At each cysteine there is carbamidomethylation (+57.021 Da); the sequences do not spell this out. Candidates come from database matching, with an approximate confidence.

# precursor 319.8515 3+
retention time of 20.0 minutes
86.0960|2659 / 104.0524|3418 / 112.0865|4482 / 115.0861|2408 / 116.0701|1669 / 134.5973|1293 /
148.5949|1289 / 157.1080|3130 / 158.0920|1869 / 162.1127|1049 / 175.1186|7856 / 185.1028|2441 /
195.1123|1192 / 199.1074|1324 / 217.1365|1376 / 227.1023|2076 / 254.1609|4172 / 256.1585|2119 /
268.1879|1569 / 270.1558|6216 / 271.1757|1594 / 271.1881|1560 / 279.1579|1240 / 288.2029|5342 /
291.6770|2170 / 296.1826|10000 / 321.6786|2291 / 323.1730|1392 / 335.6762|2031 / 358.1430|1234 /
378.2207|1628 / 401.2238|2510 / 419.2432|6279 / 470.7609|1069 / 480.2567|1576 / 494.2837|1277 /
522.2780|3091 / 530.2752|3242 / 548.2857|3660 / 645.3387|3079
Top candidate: RRPEMLR, probability 99%
Mods: none
Theoretical neutral mass: 956.5338 Da
Error: -1.2 ppm
Matched intensity: 75%
Cleavages seen: 6 of 6
Observed mass: 956.533 Da
Order taken from the database: none
Assigned peaks: 86.0960: L/I immonium, 104.0524: M immonium, 112.0865: R-NH3 immonium, 148.5949: b2-NH3++, 157.1080: b2++, 158.0920: y1-NH3, 175.1186: y1, 199.1074: int(PE-CO), 227.1023: int(PE), 254.1609: int(RP), 270.1558: b4++, 271.1757: y2-NH3, 288.2029: y2, 296.1826: b2-NH3, 323.1730: y5++, 335.6762: b5++, 358.1430: int(PEM), 401.2238: y6++, 419.2432: y3, 522.2780: b4-NH3, 530.2752: y4-H2O, 548.2857: y4, 645.3387: y5

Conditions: The sample derives from Prevotella intermedia ATCC 25611 = DSM 20706. Sample details: strain: ATCC 25611. Enzyme: trypsin. Which instrument? Orbitrap Fusion Lumos.